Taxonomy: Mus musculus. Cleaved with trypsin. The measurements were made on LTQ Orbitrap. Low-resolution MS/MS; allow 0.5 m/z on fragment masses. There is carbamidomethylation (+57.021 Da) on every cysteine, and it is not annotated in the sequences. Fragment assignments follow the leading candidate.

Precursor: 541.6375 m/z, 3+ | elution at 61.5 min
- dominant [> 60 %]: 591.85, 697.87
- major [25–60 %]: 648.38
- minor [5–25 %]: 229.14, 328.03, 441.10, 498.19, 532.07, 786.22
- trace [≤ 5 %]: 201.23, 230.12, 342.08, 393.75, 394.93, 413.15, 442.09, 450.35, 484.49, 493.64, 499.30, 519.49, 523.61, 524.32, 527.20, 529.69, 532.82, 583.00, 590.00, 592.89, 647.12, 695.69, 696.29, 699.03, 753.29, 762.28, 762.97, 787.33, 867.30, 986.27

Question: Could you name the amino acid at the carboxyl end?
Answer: Residue: arginine (R).

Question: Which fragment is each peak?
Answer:
y13++	697.87
y11++	591.85
y12++	648.38
b2	229.14
b4	441.10
b3	328.03
y7	786.22
y11+++	394.93
y14++	762.28
a4	413.15
y7++	393.75
y7 iso1	787.33
b4 iso1	442.09

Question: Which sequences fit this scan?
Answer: VEVLPVSLPGEHGQR[Label:13C(6)]
Conf.: 0.99

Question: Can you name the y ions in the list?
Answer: y7, y11, y12, y13 and y14.